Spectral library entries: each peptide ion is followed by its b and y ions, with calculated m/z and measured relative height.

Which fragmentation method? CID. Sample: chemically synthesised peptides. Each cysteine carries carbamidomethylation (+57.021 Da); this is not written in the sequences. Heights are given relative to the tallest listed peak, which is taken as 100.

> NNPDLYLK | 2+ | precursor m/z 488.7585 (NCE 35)
147.113   1 (y1)
229.093   27 (b2)
260.197   2 (y2)
326.146   1 (b3)
326.189   1 (y5²⁺)
374.716   9 (y6²⁺)
423.260   3 (y3)
431.737   5 (y7²⁺)
441.173   1 (b4)
536.344   1 (y4)
554.257   1 (b5)
651.371   1 (y5)
717.320   1 (b6)
748.424   100 (y6)
830.404   2 (b7)
862.467   1 (y7)

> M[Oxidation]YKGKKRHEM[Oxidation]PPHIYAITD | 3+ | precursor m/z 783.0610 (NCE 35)
235.092   9 (y2)
311.106   4 (b2)
348.177   12 (y3)
416.714   1 (y7²⁺)
419.214   4 (y4)
439.201   4 (b3)
454.760   2 (b7²⁺)
465.240   1 (y8²⁺)
496.222   2 (b4)
523.290   3 (b8²⁺)
582.277   17 (y5)
587.811   24 (b9²⁺)
624.317   9 (b5)
651.805   10 (y11²⁺)
661.329   63 (b10²⁺)
709.855   11 (b11²⁺)
720.335   6 (y12²⁺)
752.412   24 (b6)
758.382   6 (b12²⁺)
798.385   1 (y13²⁺)
826.911   57 (b13²⁺)
832.420   2 (y7)
862.433   8 (y14²⁺)
883.453   85 (b14²⁺)
908.513   2 (b7)
926.480   2 (y15²⁺)
929.473   2 (y8)
954.991   23 (y16²⁺)
964.985   62 (b15²⁺)
1000.503   100 (b16²⁺)
1019.039   7 (y17²⁺)
1026.526   13 (y9)
1045.572   1 (b8)
1057.045   88 (b17²⁺)
1107.569   4 (b18²⁺)
1173.561   5 (y10)
1174.615   7 (b9)
1302.604   2 (y11)
1321.650   2 (b10)
1418.703   1 (b11)
1439.662   1 (y12)

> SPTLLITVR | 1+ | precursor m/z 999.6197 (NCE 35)
286.140   1 (b3)
375.235   8 (y3)
399.224   22 (b4)
488.319   14 (y4)
512.308   100 (b5)
601.403   13 (y5)
625.392   52 (b6)
714.487   19 (y6)
726.440   11 (b7)
815.535   25 (y7)
825.508   12 (b8)
912.588   9 (y8)

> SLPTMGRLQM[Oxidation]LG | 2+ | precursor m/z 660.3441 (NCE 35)
189.123   1 (y2)
201.123   1 (b2)
298.176   1 (b3)
336.159   3 (y3)
367.205   1 (y6²⁺)
372.197   1 (b7²⁺)
399.224   1 (b4)
461.236   1 (y8²⁺)
464.217   2 (y4)
530.264   1 (b5)
560.286   100 (y10²⁺)
566.286   9 (b10²⁺)
577.301   2 (y5)
587.286   1 (b6)
622.828   17 (b11²⁺)
733.403   1 (y6)
743.387   2 (b7)
790.424   5 (y7)
856.471   4 (b8)
921.464   1 (y8)
984.530   5 (b9)
1022.512   1 (y9)
1119.565   4 (y10)
1131.565   1 (b10)

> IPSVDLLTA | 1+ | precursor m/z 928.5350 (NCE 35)
298.176   1 (b3)
397.245   8 (b4)
417.271   1 (y4)
512.271   38 (b5)
532.298   1 (y5)
625.356   100 (b6)
631.366   2 (y6)
718.398   1 (y7)
738.440   86 (b7)
815.451   9 (y8)
839.487   24 (b8)

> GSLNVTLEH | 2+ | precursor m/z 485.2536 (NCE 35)
145.061   1 (b2)
156.077   12 (y1)
250.129   1 (y4²⁺)
258.145   4 (b3)
285.119   12 (y2)
356.685   2 (y6²⁺)
372.188   17 (b4)
398.203   24 (y3)
413.227   34 (y7²⁺)
456.743   8 (y8²⁺)
471.256   46 (b5)
499.251   100 (y4)
572.304   10 (b6)
598.320   30 (y5)
685.388   5 (b7)
712.362   46 (y6)
814.430   3 (b8)
825.446   7 (y7)

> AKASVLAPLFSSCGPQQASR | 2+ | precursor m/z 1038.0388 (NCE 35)
333.188   1 (y3)
358.208   1 (b4)
457.277   3 (b5)
461.247   1 (y4)
539.241   1 (y10²⁺)
543.321   1 (b11²⁺)
570.361   7 (b6)
589.305   1 (y5)
612.775   1 (y11²⁺)
641.398   20 (b7)
669.317   1 (y12²⁺)
686.358   3 (y6)
695.363   1 (b14²⁺)
717.843   3 (y13²⁺)
738.451   1 (b8)
743.379   5 (y7)
753.362   1 (y14²⁺)
809.904   1 (y15²⁺)
851.535   4 (b9)
859.438   1 (y16²⁺)
871.948   1 (b17²⁺)
902.954   1 (y17²⁺)
903.410   4 (y8)
907.467   1 (b18²⁺)
938.473   1 (y18²⁺)
950.983   1 (b19²⁺)
990.442   6 (y9)
998.603   7 (b10)
1002.520   1 (y19²⁺)
1077.474   14 (y10)
1085.635   3 (b11)
1172.667   2 (b12)
1224.543   8 (y11)
1332.698   3 (b13)
1337.627   3 (y12)
1389.719   1 (b14)
1434.679   100 (y13)
1486.772   1 (b15)
1505.717   28 (y14)
1614.831   1 (b16)
1618.801   13 (y15)
1717.869   1 (y16)
1742.889   2 (b17)
1804.901   1 (y17)
1813.927   1 (b18)
1875.938   1 (y18)
1900.959   1 (b19)